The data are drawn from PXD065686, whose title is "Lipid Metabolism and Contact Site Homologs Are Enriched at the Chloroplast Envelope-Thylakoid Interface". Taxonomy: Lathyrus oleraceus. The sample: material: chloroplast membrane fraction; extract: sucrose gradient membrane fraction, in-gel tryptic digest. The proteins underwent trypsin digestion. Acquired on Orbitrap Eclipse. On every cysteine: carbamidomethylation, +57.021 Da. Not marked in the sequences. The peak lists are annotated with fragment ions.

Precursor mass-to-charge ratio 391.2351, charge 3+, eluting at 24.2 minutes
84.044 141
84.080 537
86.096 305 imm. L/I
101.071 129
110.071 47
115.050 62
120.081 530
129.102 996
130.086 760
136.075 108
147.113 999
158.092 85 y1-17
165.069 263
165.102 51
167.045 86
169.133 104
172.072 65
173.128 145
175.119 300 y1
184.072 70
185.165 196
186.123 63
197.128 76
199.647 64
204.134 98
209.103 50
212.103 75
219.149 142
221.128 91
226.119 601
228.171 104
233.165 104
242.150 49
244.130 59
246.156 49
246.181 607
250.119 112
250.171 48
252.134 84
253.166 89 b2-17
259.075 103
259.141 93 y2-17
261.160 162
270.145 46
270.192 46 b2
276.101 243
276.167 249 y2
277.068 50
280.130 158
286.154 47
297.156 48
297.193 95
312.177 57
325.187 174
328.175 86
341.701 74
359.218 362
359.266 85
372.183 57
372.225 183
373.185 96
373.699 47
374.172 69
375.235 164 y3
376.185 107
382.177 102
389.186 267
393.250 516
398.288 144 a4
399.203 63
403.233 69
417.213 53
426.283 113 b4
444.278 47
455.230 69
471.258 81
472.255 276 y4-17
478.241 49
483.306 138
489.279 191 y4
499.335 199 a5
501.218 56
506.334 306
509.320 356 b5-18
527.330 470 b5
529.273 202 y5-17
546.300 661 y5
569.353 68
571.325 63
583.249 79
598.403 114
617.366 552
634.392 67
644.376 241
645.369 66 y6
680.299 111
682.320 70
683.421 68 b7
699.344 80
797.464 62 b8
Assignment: IRGVTVGNVTR [confident, 99%]
PTMs: none
Molecular formula: C49H90N18O15
Calculated monoisotopic mass: 1170.6833 Da
Error: +0.1 ppm
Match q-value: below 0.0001
Protein's organism: Pisum sativum
Residues the ladder does not order: I1-R2, G3-V4